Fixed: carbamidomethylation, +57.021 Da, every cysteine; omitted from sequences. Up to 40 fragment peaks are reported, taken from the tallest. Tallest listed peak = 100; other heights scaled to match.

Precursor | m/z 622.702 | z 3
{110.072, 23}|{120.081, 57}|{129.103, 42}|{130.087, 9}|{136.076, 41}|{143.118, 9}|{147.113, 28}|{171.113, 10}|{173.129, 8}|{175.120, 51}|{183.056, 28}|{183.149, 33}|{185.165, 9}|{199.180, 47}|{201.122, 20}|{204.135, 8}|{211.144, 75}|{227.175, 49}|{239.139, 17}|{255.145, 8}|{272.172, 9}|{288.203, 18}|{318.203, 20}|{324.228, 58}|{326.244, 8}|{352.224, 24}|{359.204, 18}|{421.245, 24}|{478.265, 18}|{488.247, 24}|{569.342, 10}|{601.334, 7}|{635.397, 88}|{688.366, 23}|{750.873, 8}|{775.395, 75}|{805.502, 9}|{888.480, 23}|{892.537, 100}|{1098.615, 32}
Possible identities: {"LLVVETLPLLSSLESPR": "99%"}
Modifications: none
Share of listed intensity explained: 37%
Bonds covered: 11 of 16
Fragment annotation:
{110.072, 23} (?)|{120.081, 57} (?)|{129.103, 42} (?)|{130.087, 9} (?)|{136.076, 41} (?)|{143.118, 9} (?)|{147.113, 28} (?)|{171.113, 10} (?)|{173.129, 8} (?)|{175.120, 51} (y1)|{183.056, 28} (?)|{183.149, 33} (?)|{185.165, 9} (?)|{199.180, 47} (a2)|{201.122, 20} (?)|{204.135, 8} (?)|{211.144, 75} (?)|{227.175, 49} (b2)|{239.139, 17} (?)|{255.145, 8} (y2-NH3)|{272.172, 9} (y2)|{288.203, 18} (?)|{318.203, 20} (?)|{324.228, 58} (int LPL)|{326.244, 8} (b3)|{352.224, 24} (?)|{359.204, 18} (y3)|{421.245, 24} (?)|{478.265, 18} (?)|{488.247, 24} (y4)|{569.342, 10} (?)|{601.334, 7} (y5)|{635.397, 88} (?)|{688.366, 23} (y6)|{750.873, 8} (?)|{775.395, 75} (y7)|{805.502, 9} (?)|{888.480, 23} (y8)|{892.537, 100} (?)|{1098.615, 32} (y10)

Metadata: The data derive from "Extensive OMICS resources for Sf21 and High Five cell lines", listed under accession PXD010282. Organisms in this study: Spodoptera frugiperda and Trichoplusia ni. Sample conditions: strain: Sf21; material: cells; extract: tryptic peptides, high pH reversed-phase prefractionated; method: MaxQuant Andromeda peak list, HCD FTMS. Proteolytic enzyme: trypsin. Processing: isotope clusters collapsed and converted to charge 1; other peaks left as measured.